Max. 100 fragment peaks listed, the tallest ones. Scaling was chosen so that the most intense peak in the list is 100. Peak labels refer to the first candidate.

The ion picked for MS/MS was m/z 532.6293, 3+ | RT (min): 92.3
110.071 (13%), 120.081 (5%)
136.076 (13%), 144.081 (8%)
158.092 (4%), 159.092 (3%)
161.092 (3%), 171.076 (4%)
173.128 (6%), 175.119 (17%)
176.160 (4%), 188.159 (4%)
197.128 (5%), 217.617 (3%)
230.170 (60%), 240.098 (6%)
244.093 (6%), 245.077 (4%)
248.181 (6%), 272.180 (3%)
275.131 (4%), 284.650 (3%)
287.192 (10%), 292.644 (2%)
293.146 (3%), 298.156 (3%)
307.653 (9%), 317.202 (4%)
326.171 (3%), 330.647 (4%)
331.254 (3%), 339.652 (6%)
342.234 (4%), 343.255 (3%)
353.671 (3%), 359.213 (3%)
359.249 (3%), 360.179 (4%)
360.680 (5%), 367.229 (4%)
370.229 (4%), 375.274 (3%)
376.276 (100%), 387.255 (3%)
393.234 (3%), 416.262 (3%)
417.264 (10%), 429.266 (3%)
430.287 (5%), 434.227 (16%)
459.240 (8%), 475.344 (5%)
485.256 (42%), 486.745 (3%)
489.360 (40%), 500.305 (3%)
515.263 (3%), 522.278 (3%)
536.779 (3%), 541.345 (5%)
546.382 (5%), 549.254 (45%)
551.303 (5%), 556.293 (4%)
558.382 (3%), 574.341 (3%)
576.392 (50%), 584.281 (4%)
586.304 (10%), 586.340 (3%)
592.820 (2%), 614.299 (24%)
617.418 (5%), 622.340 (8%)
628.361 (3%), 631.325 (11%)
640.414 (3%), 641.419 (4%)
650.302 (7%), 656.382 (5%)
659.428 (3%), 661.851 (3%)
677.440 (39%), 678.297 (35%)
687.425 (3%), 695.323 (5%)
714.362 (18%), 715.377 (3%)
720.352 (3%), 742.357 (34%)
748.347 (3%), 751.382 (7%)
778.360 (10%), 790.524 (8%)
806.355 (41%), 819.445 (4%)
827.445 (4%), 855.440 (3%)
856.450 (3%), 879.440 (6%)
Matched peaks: 376.276 = y1+; 489.360 = y2+; 576.392 = y3+; 677.440 = y4+; 790.524 = y5+; 287.192 = b1+; 434.227 = b2+; 549.254 = b3+; 678.297 = b4+; 806.355 = b5+; 359.249 = y1-NH3+; 558.382 = y3-H2O+; 659.428 = y4-H2O+; 387.255 = y5-NH3++; 370.229 = b2-CH4SO+; 485.256 = b3-CH4SO+; 614.299 = b4-CH4SO+; 742.357 = b5-CH4SO+; 855.440 = b6-CH4SO+; 650.302 = a4+; 778.360 = a5+; 245.077 = int. DE; 230.170 = whole tag
Suggested sequence: [+229.1629]-GM[+15.9949]DEQLTSLK[+229.1629] (near certain, 99%)
Modified residues: a TMT 6/10/11-plex tag on the N-terminus, oxidation on M2 and a TMT 6/10/11-plex tag on K10; Calculated monoisotopic mass: 1594.8642 Da; Mass error: +1.2 ppm; Measured neutral mass: 1594.866 Da

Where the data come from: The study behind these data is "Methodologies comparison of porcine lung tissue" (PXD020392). Sample source (organism): Sus scrofa domesticus. Sample conditions: material: lung tissue; tmt mix: control and hydrogen sulfide inhalation lung samples; fraction: fraction 4. Cleavage enzyme: trypsin. MS2 spectra: HCD, acquired on Orbitrap Fusion Lumos.